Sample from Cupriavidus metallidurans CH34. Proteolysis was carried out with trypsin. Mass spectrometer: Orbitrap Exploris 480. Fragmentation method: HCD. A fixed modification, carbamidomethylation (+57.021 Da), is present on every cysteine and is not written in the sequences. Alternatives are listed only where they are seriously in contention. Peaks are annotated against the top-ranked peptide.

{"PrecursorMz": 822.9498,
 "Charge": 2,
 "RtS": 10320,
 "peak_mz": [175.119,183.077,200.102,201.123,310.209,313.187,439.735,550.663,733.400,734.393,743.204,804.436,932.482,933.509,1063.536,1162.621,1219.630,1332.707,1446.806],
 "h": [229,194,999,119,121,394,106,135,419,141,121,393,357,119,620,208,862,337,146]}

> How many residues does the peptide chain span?
The peptide has 16 residues.

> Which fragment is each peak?
175.119 [y1], 733.400 [y7], 804.436 [y8], 932.482 [y9], 1063.536 [y10], 1162.621 [y11], 1219.630 [y12], 1332.707 [y13], 200.102 [b2], 313.187 [b3], 183.077 [b2-17]

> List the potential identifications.
- AQLLGVMQAPVSGFAR (prob. 99%)